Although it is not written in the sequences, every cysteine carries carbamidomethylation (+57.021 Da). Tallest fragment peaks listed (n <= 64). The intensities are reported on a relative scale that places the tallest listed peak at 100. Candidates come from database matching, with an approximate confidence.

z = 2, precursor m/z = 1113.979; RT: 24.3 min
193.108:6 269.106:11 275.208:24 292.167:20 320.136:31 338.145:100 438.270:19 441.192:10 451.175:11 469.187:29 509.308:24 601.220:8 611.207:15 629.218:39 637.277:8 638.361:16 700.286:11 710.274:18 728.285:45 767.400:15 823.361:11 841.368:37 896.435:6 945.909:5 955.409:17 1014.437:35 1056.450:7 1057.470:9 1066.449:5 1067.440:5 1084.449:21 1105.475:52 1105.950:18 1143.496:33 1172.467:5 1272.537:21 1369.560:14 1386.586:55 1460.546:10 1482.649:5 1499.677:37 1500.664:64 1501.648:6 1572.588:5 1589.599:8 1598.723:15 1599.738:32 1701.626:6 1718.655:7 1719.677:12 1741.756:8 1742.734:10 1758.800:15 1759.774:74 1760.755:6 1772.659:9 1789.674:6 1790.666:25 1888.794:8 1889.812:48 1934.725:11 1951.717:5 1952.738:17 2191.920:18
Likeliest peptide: EAHMCVLNESCEEEAYKK (prob. 0.99)
Mods: only the fixed ones | Intensity explained: 72% | Bonds covered: 14 of 17 | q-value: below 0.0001 | Protein's organism: Sordaria macrospora
Peak labels:
193.108 6 n/a
269.106 11 int. HM
275.208 24 y(2)
292.167 20 int. YK
320.136 31 b(3)-18
338.145 100 b(3)
438.270 19 y(3)
441.192 10 a(4)
451.175 11 b(4)-18
469.187 29 b(4)
509.308 24 y(4)
601.220 8 a(5)
611.207 15 b(5)-18
629.218 39 b(5)
637.277 8 n/a
638.361 16 y(5)
700.286 11 a(6)
710.274 18 b(6)-18
728.285 45 b(6)
767.400 15 y(6)
823.361 11 b(7)-18
841.368 37 b(7)
896.435 6 y(7)
945.909 5 n/a
955.409 17 b(8)
1014.437 35 n/a
1056.450 7 y(8)
1057.470 9 n/a
1066.449 5 b(9)-18
1067.440 5 b(9)-17
1084.449 21 b(9)
1105.475 52 p-17^2+
1105.950 18 n/a
1143.496 33 y(9)
1172.467 5 n/a
1272.537 21 y(10)
1369.560 14 y(11)-17
1386.586 55 y(11)
1460.546 10 b(12)
1482.649 5 y(12)-17
1499.677 37 y(12)
1500.664 64 n/a
1501.648 6 n/a
1572.588 5 b(13)-17
1589.599 8 b(13)
1598.723 15 y(13)
1599.738 32 n/a
1701.626 6 b(14)-17
1718.655 7 b(14)
1719.677 12 n/a
1741.756 8 y(14)-17
1742.734 10 n/a
1758.800 15 n/a
1759.774 74 n/a
1760.755 6 n/a
1772.659 9 b(15)-17
1789.674 6 b(15)
1790.666 25 n/a
1888.794 8 n/a
1889.812 48 y(15)
1934.725 11 b(16)-18
1951.717 5 n/a
1952.738 17 b(16)
2191.920 18 n/a

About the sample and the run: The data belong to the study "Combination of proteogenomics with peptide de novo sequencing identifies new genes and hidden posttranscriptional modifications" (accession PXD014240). Species sampled: Sordaria macrospora. Sample conditions: strain: R19027 (wild type); genotype: wild type; genome: PRJNA391581; material: mycelium; time: 7 days; medium: BMM liquid medium; method: trypsin digestion, pH 8. The protein sample was treated with trypsin for digestion.